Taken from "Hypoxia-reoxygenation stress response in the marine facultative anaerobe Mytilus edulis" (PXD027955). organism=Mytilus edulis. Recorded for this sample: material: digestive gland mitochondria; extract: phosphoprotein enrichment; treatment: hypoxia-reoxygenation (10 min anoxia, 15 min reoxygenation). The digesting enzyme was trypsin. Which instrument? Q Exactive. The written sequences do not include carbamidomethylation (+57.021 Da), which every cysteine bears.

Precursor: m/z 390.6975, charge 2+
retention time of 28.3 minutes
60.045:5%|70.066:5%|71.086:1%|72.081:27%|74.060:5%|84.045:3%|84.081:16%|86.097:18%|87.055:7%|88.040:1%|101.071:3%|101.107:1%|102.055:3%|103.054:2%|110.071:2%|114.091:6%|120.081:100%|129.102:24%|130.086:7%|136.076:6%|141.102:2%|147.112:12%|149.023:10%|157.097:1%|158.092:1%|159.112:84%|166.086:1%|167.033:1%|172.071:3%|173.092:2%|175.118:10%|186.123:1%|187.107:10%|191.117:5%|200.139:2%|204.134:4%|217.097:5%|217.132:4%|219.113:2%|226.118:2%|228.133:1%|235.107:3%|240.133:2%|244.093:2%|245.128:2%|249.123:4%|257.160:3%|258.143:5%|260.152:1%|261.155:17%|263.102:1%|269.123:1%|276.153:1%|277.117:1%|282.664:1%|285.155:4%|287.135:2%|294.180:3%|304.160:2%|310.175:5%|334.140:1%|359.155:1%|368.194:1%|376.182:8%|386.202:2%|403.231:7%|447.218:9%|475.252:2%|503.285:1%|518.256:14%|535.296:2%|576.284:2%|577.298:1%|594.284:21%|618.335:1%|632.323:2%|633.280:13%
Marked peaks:
- 147.112: y1 +K
- 204.134: y2 +G
- 261.155: y3 +G
- 376.182: y4 +D
- 447.218: y5 +A
- 594.284: y6 +F
- 187.107: b2 +SV
- 129.102: y1-H2O
- 130.086: y1-NH3
- 186.123: y2-H2O
- 359.155: y4-NH3
- 60.045: a1
- 159.112: a2
- 191.117: int FA-CO
- 219.113: int FA
- 244.093: int ADG
- 334.140: int FAD
- 72.081: immonium V
- 84.081: immonium K-NH3
- 88.040: immonium D
- 101.107: immonium K
- 120.081: immonium F
Putative peptide: SVFADGGK
Confidence: 99%
Modifications: none; Calculated monoisotopic mass: 779.3814 Da; Share of listed intensity explained: 65%; From protein: fatty acid amide hydrolase (MEDL_8387, A0A8S3QD09); Location: 344-351; Stretches of unproven order: S1-V2